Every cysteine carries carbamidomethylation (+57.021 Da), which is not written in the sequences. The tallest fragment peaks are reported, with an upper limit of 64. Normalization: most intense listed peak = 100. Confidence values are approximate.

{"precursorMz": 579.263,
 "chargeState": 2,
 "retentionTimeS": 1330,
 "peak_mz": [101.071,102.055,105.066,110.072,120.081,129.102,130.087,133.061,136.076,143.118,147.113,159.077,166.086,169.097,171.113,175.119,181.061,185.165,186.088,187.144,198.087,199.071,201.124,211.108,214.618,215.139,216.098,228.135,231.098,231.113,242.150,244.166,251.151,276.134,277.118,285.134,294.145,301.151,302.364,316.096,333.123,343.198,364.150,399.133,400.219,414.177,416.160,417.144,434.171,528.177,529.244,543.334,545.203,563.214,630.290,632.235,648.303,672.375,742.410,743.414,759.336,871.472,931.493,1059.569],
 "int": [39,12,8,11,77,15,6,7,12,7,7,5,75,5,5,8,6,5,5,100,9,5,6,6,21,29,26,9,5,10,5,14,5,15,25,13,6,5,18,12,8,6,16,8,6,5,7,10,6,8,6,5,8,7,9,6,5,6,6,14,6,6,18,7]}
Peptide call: TIQGM[+15.9949]TESQF
Chance of being right: 99%
Calculated mass: 1156.5070 Da
Explained intensity: 59%
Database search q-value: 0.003
Observed mass: 1156.511 Da
Cleavage: one end was not made by the enzyme
Fragment ions: 166.086 is y1 | 294.145 is y2 | 215.139 is b2 | 343.198 is b3 | 400.219 is b4 | 648.303 is b6 | 276.134 is y2-H2O | 277.118 is y2-NH3 | 364.150 is y3-NH3 | 529.244 is b5-H2O | 630.290 is b6-H2O | 759.336 is b7-H2O | 187.144 is a2 | 186.088 is internal QG | 198.087 is internal SQ-H2O | 216.098 is internal SQ | 231.098 is internal TE | 242.150 is internal IQ | 333.123 is internal QGM[+15.9949] | 434.171 is internal QGM[+15.9949]T | 101.071 is imm Q | 102.055 is imm E | 120.081 is imm F

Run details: This one is from Legionella pneumophila. Proteins were subjected to digestion with trypsin. The instrument in this experiment was Q Exactive; ions were fragmented by HCD.